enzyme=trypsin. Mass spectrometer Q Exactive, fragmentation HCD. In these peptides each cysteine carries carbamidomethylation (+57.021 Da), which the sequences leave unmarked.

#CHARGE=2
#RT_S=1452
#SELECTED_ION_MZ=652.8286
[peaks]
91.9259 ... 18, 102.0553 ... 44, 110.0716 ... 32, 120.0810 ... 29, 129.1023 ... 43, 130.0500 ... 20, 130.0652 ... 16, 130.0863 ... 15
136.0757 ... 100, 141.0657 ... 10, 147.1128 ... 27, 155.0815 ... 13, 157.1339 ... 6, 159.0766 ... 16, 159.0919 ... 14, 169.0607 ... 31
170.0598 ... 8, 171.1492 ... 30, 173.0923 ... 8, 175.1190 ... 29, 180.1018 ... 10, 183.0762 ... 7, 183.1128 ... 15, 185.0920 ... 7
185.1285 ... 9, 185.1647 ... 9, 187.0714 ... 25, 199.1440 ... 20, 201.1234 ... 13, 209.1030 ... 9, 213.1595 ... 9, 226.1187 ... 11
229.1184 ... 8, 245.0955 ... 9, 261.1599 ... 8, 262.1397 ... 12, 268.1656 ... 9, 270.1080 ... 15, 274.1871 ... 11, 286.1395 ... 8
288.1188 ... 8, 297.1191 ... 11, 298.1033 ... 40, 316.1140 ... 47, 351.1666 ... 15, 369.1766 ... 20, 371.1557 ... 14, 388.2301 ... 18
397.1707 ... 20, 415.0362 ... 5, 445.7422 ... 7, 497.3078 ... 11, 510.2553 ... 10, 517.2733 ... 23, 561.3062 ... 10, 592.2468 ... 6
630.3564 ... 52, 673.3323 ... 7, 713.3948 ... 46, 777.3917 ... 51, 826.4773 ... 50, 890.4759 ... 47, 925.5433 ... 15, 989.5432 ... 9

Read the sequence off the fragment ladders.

The precursor ion at m/z 652.8286 carries charge 2+, so its neutral mass is 1303.643 Da.

The y series is read from the C-terminus and starts from water plus a proton (19.018):
y1 175.1190: +156.1012 = R
y2 274.1871: +99.0681 = V
y3 388.2301: +114.0430 = N
y4 517.2733: +129.0432 = E
y5 630.3564: +113.0831 = L/I
y6 777.3917: +147.0353 = M(+15.99)
y7 890.4759: +113.0842 = L/I
y8 989.5432: +99.0673 = V
From the final y ion to the whole peptide (MH+): 315.11 = a gap that could be E + W

Stepping through the b ions from the N-terminus, beginning from a proton (1.007):
b? 187.0714: +186.0641 = a gap that could be W, or A + D, or E + G
b? 316.1140: +129.0426 = E

These singly charged ions give only part of the sequence: [186.0641]EVLM(+15.99)LENVR. Read L as L or I.

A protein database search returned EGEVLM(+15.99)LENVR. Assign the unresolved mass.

186.0641: EG, 186.064 by calculation
The whole peptide comes to 1303.644 Da, against 1303.643 measured.

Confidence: firm, 99%
Ion assignments:
175.1190  y_1 +R
274.1871  y_2 +V
388.2301  y_3 +N
517.2733  y_4 +E
630.3564  y_5 +L
777.3917  y_6 +M(+15.99)
890.4759  y_7 +L
445.7422  y_7(2+)
989.5432  y_8 +V
187.0714  b_2 +EG
316.1140  b_3 +E
713.3948  y_6-CH4SO
826.4773  y_7-CH4SO
925.5433  y_8-CH4SO
169.0607  b_2-H2O
298.1033  b_3-H2O
397.1707  b_4-H2O
510.2553  b_5-H2O
102.0553  a_1
159.0766  a_2
288.1188  a_3
286.1395  int(GEV)